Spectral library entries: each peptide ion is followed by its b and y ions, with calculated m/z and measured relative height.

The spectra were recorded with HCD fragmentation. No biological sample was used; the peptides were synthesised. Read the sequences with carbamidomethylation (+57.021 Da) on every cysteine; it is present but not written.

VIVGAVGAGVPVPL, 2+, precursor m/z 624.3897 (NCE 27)
213.160:2 (b2)
229.155:100 (y2)
425.276:6 (y4)
440.287:5 (b5)
539.355:4 (b6)
596.377:3 (b7)
667.414:4 (b8)
709.424:1 (y8)
724.435:13 (b9)
823.504:18 (b10)
920.556:3 (b11)
1019.625:5 (b12)

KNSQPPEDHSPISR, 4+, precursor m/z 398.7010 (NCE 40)
175.119:53 (y1)
236.648:14 (y4^2+)
243.145:18 (b2)
262.151:20 (y2)
280.164:3 (y5^2+)
330.177:25 (b3)
348.693:13 (y6^2+)
375.235:14 (y3)
458.236:12 (b4)
470.728:5 (y8^2+)
472.288:100 (y4)
519.254:28 (y9^2+)
559.320:73 (y5)
567.781:5 (y10^2+)
696.379:45 (y6)
811.406:20 (y7)
940.448:14 (y8)
1037.501:7 (y9)

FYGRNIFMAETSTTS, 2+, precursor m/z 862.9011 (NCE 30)
104.052:13 (imm M)
207.098:58 (y2)
308.145:11 (y3)
311.139:8 (b2)
395.177:7 (y4)
449.732:11 (b7^2+)
515.252:15 (b8^2+)
524.262:11 (b4)
550.771:30 (b9^2+)
615.292:43 (b10^2+)
638.305:17 (b5)
665.816:21 (b11^2+)
696.305:6 (y7)
751.389:54 (b6)
898.457:77 (b7)
1029.497:100 (b8)
1100.535:85 (b9)
1229.577:97 (b10)
1330.625:45 (b11)
1414.663:12 (y13)
1417.657:25 (b12)
1518.705:12 (b13)

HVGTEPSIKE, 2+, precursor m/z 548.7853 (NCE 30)
148.060:6 (y1)
237.135:100 (b2)
276.155:72 (y2)
389.239:7 (y3)
524.246:44 (b5)
573.324:35 (y5)
708.331:33 (b7)
803.415:42 (y7)
821.415:77 (b8)
860.436:97 (y8)
959.504:33 (y9)

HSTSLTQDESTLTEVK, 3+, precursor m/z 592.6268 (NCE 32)
147.113:21 (y1)
225.098:24 (b2)
246.181:35 (y2)
314.158:19 (b6^2+)
326.146:5 (b3)
345.705:2 (y6^2+)
375.224:20 (y3)
378.188:1 (b7^2+)
413.178:51 (b4)
435.701:11 (b8^2+)
476.271:59 (y4)
500.223:5 (b9^2+)
526.262:99 (b5)
543.739:2 (b10^2+)
575.285:7 (y10^2+)
589.356:42 (y5)
627.310:39 (b6)
690.403:49 (y6)
755.368:20 (b7)
777.435:100 (y7)
870.395:34 (b8)
906.478:38 (y8)
999.438:10 (b9)
1021.505:73 (y9)
1086.470:3 (b10)
1149.563:10 (y10)
1187.517:3 (b11)

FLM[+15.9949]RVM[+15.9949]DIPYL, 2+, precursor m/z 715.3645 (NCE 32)
132.102:3 (y1)
261.160:4 (b2)
295.165:31 (y2)
392.218:70 (y3)
405.704:2 (b6^2+)
463.217:23 (b7^2+)
505.302:1 (y4)
519.759:5 (b8^2+)
564.296:3 (b4)
568.286:5 (b9^2+)
663.365:3 (b5)
810.400:5 (b6)
925.427:100 (b7)
1038.511:73 (b8)
1169.569:1 (y9)
1298.627:3 (b10)

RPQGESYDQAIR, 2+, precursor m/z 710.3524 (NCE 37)
175.119:70 (y1)
254.161:12 (b2)
288.203:5 (y2)
359.240:7 (y3)
382.220:2 (b3)
439.241:2 (b4)
467.207:13 (b8^2+)
487.299:100 (y4)
531.236:5 (b9^2+)
566.755:5 (b10^2+)
568.284:13 (b5)
602.326:4 (y5)
632.302:8 (y11^2+)
655.316:12 (b6)
765.389:5 (y6)
818.379:16 (b7)
852.421:15 (y7)
933.406:94 (b8)
981.464:2 (y8)
1038.485:21 (y9)
1061.465:14 (b9)
1132.502:24 (b10)
1166.544:11 (y10)
1245.586:9 (b11)
1263.596:29 (y11)

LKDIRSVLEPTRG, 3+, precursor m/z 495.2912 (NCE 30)
215.624:5 (y4^2+)
242.186:5 (b2)
357.213:4 (b3)
406.753:3 (b7^2+)
430.241:24 (y4)
463.295:3 (b8^2+)
507.788:2 (y9^2+)
527.816:3 (b9^2+)
559.283:9 (y5)
564.330:48 (y10^2+)
621.844:100 (y11^2+)
672.367:6 (y6)
685.891:36 (y12^2+)
812.499:2 (b7)
858.468:2 (y8)
925.583:1 (b8)
1054.625:1 (b9)

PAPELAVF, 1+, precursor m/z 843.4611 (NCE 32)
166.086:1 (y1)
169.097:28 (b2)
265.155:8 (y2)
266.150:5 (b3)
395.193:66 (b4)
449.276:2 (y4)
508.277:48 (b5)
579.314:100 (b6)
675.371:32 (y6)
678.382:22 (b7)
746.408:2 (y7)

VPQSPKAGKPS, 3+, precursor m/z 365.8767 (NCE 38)
197.128:1 (b2)
203.103:100 (y2)
294.179:2 (y6^2+)
331.198:5 (y3)
342.706:8 (y7^2+)
386.222:4 (y8^2+)
388.219:7 (y4)
450.251:2 (y9^2+)
459.256:14 (y5)
498.777:2 (y10^2+)
587.351:6 (y6)
684.404:10 (y7)
771.436:6 (y8)

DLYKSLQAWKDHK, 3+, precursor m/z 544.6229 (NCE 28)
147.113:25 (y1)
229.118:34 (b2)
264.150:1 (y4^2+)
284.172:77 (y2)
357.190:6 (y5^2+)
392.182:6 (b3)
392.709:6 (y6^2+)
399.199:9 (y3)
424.729:5 (b7^2+)
456.738:2 (y7^2+)
513.280:4 (y8^2+)
520.277:2 (b4)
527.294:17 (y4)
553.287:2 (b9^2+)
556.796:29 (y9^2+)
607.309:4 (b5)
617.335:4 (b10^2+)
620.844:42 (y10^2+)
674.848:100 (b11^2+)
702.375:99 (y11^2+)
713.373:16 (y5)
720.393:8 (b6)
743.378:22 (b12^2+)
784.410:17 (y6)
848.451:7 (b7)
919.488:7 (b8)
1105.568:4 (b9)
1112.585:5 (y9)

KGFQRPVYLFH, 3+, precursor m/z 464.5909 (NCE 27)
156.077:82 (y1)
303.145:14 (y2)
309.180:7 (b5^2+)
388.211:2 (y6^2+)
416.229:4 (y3)
466.261:4 (y7^2+)
488.772:7 (b8^2+)
530.290:7 (y8^2+)
545.314:21 (b9^2+)
579.293:5 (y4)
603.825:16 (y9^2+)
618.848:23 (b10^2+)
632.335:100 (y10^2+)
775.414:4 (y6)
1089.620:4 (b9)

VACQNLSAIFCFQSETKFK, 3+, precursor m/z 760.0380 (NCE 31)
147.113:49 (y1)
171.113:43 (b2)
294.181:25 (y2)
331.143:32 (b3)
523.324:28 (y4)
587.782:23 (y9^2+)
652.366:28 (y5)
661.316:48 (y10^2+)
686.329:19 (b6)
717.858:34 (y11^2+)
739.398:67 (y6)
753.376:28 (y12^2+)
796.893:81 (y13^2+)
844.398:30 (b8)
853.435:63 (y14^2+)
867.457:24 (y7)
910.456:78 (y15^2+)
957.482:22 (b9)
974.485:29 (y16^2+)
1014.525:75 (y8)
1054.501:42 (y17^2+)
1090.019:16 (y18^2+)
1174.556:73 (y9)
1321.625:100 (y10)
1434.709:19 (y11)
1592.778:30 (y13)

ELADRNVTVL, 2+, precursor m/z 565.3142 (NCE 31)
132.102:66 (y1)
231.170:43 (y2)
243.134:75 (b2)
699.342:23 (b6)
798.410:35 (b7)
887.495:92 (y8)
899.458:100 (b8)
998.527:41 (b9)